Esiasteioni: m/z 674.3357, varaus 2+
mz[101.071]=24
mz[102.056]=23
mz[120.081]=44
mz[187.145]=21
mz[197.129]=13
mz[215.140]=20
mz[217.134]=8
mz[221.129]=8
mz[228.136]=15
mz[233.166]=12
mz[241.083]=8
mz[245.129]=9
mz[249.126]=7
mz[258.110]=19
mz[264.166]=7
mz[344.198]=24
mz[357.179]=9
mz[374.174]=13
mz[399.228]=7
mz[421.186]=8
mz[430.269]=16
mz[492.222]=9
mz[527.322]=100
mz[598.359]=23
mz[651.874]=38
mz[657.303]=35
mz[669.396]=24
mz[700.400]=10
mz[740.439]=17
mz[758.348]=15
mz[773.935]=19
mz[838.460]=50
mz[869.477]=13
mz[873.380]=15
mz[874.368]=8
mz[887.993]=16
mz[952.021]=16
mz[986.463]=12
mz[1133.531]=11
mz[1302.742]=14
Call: ITFLDTPGHEAF, probability 90%
Modifications: none
Monoisotopic mass: 1346.6507 Da
Precursor error: +4.6 ppm
Share of listed intensity explained: 33%
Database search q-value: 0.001
Precursor neutral mass: 1346.657 Da
Specificity: one end was not made by the enzyme
Residues the ladder does not order: I1-T2, P7-F12
Assignments:
102.06: imm. E
120.08: imm. F
187.15: a2
197.13: b2-H2O
215.14: b2
344.20: b3-H2O
421.19: int PGHE
492.22: int PGHEA
657.30: y6
758.35: y7
873.38: y8
986.46: y9
1133.53: y10

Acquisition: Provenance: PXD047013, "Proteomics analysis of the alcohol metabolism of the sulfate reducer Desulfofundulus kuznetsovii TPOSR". Species: Desulfofundulus sp. TPOSR. Sample details: strain: TPOSR (DSM 110707); genome: GCF_011393055.1; material: cells; time: mid-exponential phase. Protein digestion was performed with trypsin. Spectra were recorded on Orbitrap Exploris 480 using HCD fragmentation.